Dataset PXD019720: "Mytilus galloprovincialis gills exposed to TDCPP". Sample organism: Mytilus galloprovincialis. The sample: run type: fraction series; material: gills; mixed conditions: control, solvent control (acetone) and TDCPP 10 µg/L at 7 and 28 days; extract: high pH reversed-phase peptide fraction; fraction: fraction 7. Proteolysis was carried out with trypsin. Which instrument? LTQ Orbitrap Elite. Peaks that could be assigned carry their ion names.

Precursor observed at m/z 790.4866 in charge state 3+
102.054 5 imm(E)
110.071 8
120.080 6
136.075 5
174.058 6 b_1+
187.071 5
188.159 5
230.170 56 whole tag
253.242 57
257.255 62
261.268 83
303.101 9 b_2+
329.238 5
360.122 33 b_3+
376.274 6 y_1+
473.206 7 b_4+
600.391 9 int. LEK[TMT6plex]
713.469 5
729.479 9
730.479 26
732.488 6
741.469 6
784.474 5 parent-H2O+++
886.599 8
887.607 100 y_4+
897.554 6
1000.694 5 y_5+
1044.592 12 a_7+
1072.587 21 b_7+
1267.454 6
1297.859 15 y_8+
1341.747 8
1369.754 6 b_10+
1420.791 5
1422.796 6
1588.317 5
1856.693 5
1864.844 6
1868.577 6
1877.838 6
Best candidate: [Acetyl]-MEGILEK[TMT6plex]PSLIPGK[TMT6plex]K[TMT6plex] (99%)
PTMs: acetylation on the N-terminus, a TMT 6/10/11-plex tag on K7, a TMT 6/10/11-plex tag on K14 and a TMT 6/10/11-plex tag on K15 | Elemental formula: C100[13C]12H192N21[15N]3O28S | Theoretical neutral mass: 2368.4372 Da | Precursor error: +0.3 ppm | Explained intensity: 45% | Backbone bonds with an ion: 8 of 14 | Protein: PH domain-containing protein (MGAL_10B059116, A0A8B6G8F8) | Position in protein: 1-15 | Order taken from the database: L5-K7, P8-L10, P12-K14